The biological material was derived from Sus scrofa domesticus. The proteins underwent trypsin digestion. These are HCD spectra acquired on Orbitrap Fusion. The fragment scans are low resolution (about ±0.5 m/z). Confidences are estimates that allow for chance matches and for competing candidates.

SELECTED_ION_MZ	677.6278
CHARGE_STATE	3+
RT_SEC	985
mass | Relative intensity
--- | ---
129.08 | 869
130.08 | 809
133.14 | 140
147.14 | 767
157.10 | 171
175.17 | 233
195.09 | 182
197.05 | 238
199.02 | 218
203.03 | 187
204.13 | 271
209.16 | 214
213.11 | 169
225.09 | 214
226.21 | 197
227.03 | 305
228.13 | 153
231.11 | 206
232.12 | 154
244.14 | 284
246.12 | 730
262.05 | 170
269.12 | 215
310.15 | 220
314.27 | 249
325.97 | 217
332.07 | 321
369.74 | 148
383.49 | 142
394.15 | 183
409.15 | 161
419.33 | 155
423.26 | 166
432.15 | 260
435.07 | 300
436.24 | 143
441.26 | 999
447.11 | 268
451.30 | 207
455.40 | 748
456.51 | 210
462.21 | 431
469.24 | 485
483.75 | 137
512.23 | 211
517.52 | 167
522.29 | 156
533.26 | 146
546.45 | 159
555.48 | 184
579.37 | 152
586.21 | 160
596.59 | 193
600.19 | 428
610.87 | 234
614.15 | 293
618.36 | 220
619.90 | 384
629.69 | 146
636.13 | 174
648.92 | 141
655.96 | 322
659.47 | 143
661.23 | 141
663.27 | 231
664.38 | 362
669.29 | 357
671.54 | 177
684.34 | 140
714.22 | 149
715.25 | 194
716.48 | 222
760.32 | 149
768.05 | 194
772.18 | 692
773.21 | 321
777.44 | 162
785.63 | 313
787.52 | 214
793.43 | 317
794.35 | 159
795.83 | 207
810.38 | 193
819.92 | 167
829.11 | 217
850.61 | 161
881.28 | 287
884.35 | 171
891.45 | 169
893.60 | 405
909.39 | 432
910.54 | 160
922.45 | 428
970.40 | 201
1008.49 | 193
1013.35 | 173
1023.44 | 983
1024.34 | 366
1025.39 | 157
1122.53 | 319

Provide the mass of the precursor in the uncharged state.
From (m/z − 1.00728) × 3 we get 2029.862 Da.

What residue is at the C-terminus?
Lysine (K)

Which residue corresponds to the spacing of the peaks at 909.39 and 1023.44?
Difference 114.05, in line with asparagine (N) (residue mass 114.04).

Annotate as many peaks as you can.
y1+ +K: 147.14
y3+ +EF: 423.26
y8+: 1008.49
y9+ +N: 1122.53
b5++: 246.12
b7++ +SC(+57.02): 369.74
b10+ +GGG: 909.39
b10++: 455.40
b11+ +N: 1023.44
b11++: 512.23
y1-H2O+: 129.08
b10+ isotope: 910.54
b11+ isotope: 1024.34

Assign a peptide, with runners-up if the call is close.
SKTSSSC(+57.02)GGGNHGYNNEFK (0.95)

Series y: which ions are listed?
y1, y3, y8 and y9.

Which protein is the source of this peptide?
Ectonucleotide pyrophosphatase/phosphodiesterase family member 3 (ENPP3, K7GMV8), residues 471 to 489; it is shared, with other genes numbering 6.

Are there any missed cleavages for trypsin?
Number missed: 1, directly after K2.